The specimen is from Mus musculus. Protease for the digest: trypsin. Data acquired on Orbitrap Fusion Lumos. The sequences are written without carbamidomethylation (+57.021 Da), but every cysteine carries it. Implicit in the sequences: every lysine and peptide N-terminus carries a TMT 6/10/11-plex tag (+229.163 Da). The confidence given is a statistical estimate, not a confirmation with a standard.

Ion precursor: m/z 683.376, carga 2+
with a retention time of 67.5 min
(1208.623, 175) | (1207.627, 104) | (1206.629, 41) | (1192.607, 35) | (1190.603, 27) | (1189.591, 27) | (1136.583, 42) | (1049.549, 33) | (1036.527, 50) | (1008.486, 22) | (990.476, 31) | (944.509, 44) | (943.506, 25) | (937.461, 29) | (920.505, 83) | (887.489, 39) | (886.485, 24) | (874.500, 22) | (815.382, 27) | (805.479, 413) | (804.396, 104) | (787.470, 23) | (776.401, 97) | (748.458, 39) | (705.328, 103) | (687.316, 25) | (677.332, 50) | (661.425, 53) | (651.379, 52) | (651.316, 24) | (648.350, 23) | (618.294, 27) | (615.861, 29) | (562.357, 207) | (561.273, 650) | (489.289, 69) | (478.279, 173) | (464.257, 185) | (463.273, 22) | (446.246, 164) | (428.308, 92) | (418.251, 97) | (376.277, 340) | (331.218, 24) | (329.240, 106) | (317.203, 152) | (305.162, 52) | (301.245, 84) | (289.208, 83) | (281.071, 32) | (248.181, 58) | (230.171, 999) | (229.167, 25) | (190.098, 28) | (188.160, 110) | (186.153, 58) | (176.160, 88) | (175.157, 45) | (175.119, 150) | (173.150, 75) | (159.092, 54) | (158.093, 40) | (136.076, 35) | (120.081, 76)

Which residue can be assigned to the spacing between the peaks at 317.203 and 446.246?
The two peaks differ by 129.043; this matches glutamate (E), residue mass 129.043.

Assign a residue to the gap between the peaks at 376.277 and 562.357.
The distance between the peaks is 186.080, which fits the residue mass of tryptophan (W), 186.079.

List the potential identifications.
SEN(deam)GSVWK
Match probability: 99%

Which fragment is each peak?
159.09  immonium W
230.17  cleaved tag
289.21  a1
317.20  b1
376.28  y1
418.25  a2
446.25  b2
561.27  b3
562.36  y2
618.29  b4
661.43  y3
677.33  a5
687.32  b5-H2O
705.33  b5
748.46  y4
776.40  a6
787.47  y5-H2O
804.40  b6
805.48  y5
920.51  y6
990.48  b7
1049.55  y7

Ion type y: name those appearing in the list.
y1, y2, y3, y4, y5, y6 and y7.

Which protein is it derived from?
Ankyrin-1 (Ank1, Q02357), residues 1007 to 1014.

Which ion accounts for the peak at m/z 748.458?
m/z 748.458 is y4: the last 4 residues (SVWK), charge 1+.

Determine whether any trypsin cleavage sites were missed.
Zero.